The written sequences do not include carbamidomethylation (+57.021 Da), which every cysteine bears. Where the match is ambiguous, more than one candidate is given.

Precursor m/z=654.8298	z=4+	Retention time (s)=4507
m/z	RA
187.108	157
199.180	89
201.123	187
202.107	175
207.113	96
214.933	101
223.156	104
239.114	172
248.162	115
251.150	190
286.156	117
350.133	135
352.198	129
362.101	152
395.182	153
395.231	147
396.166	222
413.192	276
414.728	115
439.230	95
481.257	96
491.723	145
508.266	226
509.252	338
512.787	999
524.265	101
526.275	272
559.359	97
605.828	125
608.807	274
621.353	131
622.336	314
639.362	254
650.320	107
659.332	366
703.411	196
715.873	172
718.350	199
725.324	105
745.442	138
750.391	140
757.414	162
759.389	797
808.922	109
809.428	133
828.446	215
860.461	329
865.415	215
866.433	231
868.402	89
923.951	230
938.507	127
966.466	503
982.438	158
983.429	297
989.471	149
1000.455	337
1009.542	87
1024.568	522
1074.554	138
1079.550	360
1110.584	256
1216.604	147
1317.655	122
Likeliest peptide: QFHLIMDDVSITHLTFGHEFTK (confident, 99%)
PTMs: none | Intensity explained: 67% | Bonds covered: 17 of 21 | Source protein: Prohibitin (Phb1, D7FVV6) | Residues: 159-180 | Organism: Ectocarpus siliculosus
Assignments:
- internal VS, 187.108
- internal SI, 201.123
- internal HL-CO, 223.156
- internal TH, 239.114
- y2, 248.162
- internal HL, 251.150
- internal ITH, 352.198
- internal MDD, 362.101
- b3-H2O, 395.182
- y3, 395.231
- b3-NH3, 396.166
- b3, 413.192
- internal SITH, 439.230
- b8-H2O(2+), 491.723
- b4-H2O, 508.266
- b4-NH3, 509.252
- y4, 524.265
- b4, 526.275
- y10(2+), 608.807
- b5-H2O, 621.353
- b5-NH3, 622.336
- b5, 639.362
- b11(2+), 650.320
- y11(2+), 659.332
- y12(2+), 715.873
- y6, 718.350
- y13-H2O(2+), 750.391
- y13(2+), 759.389
- y14(2+), 808.922
- y14(2+)+i, 809.428
- y7, 865.415
- y15(2+), 866.433
- b7-NH3, 868.402
- y16(2+), 923.951
- y8, 966.466
- b8-H2O, 982.438
- b8-NH3, 983.429
- y17(2+), 989.471
- b8, 1000.455
- y9, 1079.550
- y10, 1216.604
- y11, 1317.655

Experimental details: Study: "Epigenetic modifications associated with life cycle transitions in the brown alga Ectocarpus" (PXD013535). The specimen is from Ectocarpus siliculosus. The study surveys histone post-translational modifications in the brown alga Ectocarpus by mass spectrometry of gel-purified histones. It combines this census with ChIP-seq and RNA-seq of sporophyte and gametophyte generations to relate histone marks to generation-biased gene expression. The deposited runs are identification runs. Sample conditions: strain: Ec32; material: histones from isolated nuclei; extract: acid-extracted histones, SDS-PAGE gel band, protease digest. Proteins were proteolysed with trypsin. Instrument: Q Exactive HF-X (fragmentation by HCD).